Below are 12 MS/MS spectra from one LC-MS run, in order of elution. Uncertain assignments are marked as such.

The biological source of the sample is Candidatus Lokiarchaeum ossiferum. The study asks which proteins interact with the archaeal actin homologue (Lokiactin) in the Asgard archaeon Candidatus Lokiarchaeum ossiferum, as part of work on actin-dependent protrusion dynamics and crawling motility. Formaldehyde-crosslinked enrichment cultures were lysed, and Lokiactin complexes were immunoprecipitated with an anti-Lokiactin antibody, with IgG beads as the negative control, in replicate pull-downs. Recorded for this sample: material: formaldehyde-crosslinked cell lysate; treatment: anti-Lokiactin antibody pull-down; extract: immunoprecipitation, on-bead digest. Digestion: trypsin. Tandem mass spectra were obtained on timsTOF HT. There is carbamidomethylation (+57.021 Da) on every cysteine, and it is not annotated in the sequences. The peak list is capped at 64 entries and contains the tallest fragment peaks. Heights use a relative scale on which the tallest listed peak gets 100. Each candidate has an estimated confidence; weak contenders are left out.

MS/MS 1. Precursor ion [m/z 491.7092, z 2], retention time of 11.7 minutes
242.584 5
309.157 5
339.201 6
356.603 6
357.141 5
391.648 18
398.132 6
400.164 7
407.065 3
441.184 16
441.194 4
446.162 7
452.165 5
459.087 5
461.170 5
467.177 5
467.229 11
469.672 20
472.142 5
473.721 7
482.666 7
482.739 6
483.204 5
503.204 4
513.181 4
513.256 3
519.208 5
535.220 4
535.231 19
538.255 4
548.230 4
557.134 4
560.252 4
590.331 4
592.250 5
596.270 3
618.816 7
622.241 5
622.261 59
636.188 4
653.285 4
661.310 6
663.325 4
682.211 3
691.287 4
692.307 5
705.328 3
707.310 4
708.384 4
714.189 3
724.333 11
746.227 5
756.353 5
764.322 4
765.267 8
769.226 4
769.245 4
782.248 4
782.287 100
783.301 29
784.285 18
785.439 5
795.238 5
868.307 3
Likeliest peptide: TVCSACER, 0.80 or other, 0.20
Fragment annotation: y4 at 535.231, y5 at 622.261, y6 at 782.287, y6++ at 391.648, y7++ at 441.184, y6-NH3 at 765.267

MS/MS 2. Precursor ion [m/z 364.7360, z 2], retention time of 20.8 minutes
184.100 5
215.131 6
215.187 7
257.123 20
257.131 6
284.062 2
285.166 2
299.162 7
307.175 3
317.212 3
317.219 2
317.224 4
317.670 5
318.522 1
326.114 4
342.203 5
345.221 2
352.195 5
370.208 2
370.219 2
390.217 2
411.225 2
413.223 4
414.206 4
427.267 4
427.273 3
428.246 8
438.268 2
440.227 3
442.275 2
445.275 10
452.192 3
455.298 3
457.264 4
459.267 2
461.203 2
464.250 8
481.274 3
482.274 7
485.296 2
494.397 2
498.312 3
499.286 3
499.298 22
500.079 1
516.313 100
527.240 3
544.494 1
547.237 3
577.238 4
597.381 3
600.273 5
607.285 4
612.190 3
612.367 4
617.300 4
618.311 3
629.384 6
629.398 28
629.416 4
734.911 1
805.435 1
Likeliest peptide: VIAQGIK, 0.85 or other, 0.15
Calculated mass: 727.4592 Da | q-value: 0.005 | Protein: DNA primase DnaG (dnaG, A0ABY6HNB0) | Residues: 433-439
Fragment annotation: y3 at 317.219, y4 at 445.275, y5 at 516.313, y6 at 629.398, y4-H2O at 427.267, y4-NH3 at 428.246, y5-NH3 at 499.286, y6-NH3 at 612.367, internal AQG at 257.123, internal IAQG at 370.208

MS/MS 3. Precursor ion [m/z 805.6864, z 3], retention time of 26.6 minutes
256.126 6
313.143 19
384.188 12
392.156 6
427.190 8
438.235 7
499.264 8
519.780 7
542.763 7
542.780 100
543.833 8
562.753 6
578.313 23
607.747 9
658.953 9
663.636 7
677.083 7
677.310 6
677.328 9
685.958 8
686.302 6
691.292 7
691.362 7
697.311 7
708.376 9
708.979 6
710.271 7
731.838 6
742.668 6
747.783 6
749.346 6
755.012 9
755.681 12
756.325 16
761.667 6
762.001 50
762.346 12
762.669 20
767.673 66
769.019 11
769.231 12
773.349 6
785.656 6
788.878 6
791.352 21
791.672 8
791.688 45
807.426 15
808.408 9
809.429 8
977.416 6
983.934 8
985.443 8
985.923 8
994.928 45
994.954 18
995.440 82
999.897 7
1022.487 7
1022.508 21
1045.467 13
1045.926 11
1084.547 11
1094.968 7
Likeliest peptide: unknown

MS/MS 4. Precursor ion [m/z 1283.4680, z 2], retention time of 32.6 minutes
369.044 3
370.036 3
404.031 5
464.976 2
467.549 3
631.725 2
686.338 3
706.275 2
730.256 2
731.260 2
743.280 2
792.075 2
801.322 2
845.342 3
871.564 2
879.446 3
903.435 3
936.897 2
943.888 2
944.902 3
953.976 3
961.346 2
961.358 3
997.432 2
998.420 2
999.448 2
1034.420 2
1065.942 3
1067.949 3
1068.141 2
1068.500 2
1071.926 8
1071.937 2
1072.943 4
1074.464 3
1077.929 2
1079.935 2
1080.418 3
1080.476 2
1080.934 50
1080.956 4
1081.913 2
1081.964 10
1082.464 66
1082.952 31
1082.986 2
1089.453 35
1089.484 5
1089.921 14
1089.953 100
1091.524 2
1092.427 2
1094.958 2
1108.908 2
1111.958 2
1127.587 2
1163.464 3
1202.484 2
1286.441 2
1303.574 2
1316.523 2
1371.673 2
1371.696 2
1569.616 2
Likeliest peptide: no peptide assigned

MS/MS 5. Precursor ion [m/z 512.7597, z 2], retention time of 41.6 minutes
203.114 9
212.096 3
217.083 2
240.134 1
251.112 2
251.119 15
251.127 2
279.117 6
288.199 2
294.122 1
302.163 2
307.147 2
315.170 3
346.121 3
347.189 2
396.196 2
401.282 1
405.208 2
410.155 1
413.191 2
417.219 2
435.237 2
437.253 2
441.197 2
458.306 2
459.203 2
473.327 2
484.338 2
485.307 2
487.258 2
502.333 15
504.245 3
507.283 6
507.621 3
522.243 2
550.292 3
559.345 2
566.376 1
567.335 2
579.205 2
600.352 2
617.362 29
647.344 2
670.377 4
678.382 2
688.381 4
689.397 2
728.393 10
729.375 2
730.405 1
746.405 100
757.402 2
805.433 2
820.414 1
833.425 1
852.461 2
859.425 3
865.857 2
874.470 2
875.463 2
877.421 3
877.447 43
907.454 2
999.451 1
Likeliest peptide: not identified

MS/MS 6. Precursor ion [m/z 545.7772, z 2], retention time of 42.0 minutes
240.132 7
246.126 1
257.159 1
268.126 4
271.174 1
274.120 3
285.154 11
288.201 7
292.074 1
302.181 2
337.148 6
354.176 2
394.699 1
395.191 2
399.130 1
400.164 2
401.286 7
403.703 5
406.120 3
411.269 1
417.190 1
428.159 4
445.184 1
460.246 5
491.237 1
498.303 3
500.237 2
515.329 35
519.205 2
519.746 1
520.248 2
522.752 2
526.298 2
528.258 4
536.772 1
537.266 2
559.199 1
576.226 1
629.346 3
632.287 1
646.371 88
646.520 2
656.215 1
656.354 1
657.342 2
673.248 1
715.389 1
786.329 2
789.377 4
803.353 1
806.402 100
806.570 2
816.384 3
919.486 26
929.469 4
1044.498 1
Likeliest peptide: NGIEEM[+15.9949]ILR, 0.50 or other, 0.50
Fragment annotation: y2 at 288.201, y3 at 401.286, y6 at 806.402, y6++ at 403.703, y7 at 919.486, y7++ at 460.246, b3 at 285.154, b7 at 803.353, y2-NH3 at 271.174, y6-NH3 at 789.377, y6-H2O++ at 394.699, y6-NH3++ at 395.191, b3-NH3 at 268.126, b6-NH3 at 673.248, b7-NH3 at 786.329, a3 at 257.159, parent-H2O++ at 536.772, parent-NH3++ at 537.266, internal IEEM[+15.9949] at 519.205

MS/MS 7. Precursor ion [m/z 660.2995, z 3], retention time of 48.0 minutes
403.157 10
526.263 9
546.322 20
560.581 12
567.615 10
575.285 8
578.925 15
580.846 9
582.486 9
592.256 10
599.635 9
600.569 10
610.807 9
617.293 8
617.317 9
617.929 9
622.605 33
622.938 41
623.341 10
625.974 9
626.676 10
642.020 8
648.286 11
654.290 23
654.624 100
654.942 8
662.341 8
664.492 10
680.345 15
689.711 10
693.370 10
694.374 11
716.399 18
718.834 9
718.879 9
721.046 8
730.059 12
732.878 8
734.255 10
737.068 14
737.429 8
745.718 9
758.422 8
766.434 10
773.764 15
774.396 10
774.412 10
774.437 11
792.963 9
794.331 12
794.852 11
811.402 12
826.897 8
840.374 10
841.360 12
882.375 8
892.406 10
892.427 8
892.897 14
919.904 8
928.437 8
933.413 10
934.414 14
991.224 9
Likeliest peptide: unknown

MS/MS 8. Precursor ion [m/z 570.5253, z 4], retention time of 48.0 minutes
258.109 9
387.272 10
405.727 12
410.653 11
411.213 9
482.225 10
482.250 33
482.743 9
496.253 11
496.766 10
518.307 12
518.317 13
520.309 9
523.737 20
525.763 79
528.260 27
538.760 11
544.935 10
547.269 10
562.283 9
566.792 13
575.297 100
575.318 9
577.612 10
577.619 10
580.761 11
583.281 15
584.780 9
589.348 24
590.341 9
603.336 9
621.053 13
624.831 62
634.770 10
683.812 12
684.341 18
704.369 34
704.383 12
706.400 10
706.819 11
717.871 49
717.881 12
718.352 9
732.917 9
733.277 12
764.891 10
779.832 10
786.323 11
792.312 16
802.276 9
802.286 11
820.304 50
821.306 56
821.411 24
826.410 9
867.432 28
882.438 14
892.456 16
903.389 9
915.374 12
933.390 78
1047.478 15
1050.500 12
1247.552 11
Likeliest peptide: HTKDELIAM[+15.9949]MPEYDAMIVR, 0.85 or HTKDELIAMM[+15.9949]PEYDAMIVR, 0.05
The fragments leave the site open.
Calculated mass: 2278.0796 Da | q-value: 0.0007 | Protein: Glyoxylate reductase (NEF87_002044, A0ABY6HQJ2) | Residues: 35-53
Fragment annotation for the first candidate: y3 at 387.272, y4 at 518.317, y5 at 589.348, y6 at 704.383, y7 at 867.432, y9++ at 547.269, b9++ at 528.260, b12++ at 706.819, y9-NH3++ at 538.760, y14-NH3++ at 826.410, b10-H2O++ at 584.780

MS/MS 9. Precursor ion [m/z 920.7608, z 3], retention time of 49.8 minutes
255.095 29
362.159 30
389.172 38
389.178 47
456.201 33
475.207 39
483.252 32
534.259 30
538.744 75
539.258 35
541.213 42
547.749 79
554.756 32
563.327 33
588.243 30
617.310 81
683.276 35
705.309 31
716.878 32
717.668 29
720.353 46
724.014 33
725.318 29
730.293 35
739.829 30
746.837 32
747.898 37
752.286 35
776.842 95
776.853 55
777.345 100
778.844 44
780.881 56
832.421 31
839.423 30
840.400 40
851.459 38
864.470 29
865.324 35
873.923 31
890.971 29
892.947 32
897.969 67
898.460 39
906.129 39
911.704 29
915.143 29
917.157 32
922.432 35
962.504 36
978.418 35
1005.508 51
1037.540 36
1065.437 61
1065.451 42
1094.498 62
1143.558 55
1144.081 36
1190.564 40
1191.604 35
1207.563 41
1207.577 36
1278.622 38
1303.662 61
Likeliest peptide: unidentified

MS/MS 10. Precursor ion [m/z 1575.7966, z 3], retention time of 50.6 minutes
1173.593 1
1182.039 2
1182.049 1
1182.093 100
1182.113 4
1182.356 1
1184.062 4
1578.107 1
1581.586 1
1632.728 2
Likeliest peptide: no confident match

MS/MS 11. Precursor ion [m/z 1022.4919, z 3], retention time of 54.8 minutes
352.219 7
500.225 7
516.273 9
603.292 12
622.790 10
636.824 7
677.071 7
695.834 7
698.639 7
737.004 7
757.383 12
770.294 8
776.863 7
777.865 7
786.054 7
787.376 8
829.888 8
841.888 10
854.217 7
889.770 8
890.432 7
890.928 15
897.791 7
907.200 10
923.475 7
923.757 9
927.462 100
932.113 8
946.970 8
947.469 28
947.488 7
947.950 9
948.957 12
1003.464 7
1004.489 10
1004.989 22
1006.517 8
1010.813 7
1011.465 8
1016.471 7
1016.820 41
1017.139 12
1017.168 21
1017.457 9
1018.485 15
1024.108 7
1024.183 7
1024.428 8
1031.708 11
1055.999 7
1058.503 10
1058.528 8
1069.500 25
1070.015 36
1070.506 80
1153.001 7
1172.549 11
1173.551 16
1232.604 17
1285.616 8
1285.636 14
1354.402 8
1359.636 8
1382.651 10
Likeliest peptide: no confident match

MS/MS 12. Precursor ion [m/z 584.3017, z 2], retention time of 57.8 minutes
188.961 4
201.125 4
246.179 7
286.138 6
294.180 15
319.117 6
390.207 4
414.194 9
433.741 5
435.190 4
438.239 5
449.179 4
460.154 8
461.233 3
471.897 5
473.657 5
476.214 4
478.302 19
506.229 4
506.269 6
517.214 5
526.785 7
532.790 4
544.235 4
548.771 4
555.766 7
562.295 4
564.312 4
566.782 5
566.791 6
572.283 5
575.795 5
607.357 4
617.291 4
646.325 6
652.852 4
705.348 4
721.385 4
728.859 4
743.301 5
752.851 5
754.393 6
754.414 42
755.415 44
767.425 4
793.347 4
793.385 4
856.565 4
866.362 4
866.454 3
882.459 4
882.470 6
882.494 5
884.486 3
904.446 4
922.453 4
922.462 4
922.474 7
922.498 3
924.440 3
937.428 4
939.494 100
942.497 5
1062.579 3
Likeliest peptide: DLGQFEAIFK, 0.95
Calculated mass: 1166.5972 Da | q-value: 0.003 | Protein: Chromosome partition protein Smc (NEF87_002888, A0ABY6HSX0) | Residues: 200-209
Fragment annotation: y2 at 294.180, y4 at 478.302, y6 at 754.414, y7 at 882.470, y8 at 939.494, y9++ at 526.785, b3 at 286.138, b4 at 414.194, y8-NH3 at 922.462, b5-NH3 at 544.235, a2 at 201.125, parent-NH3++ at 575.795, internal QFEA at 476.214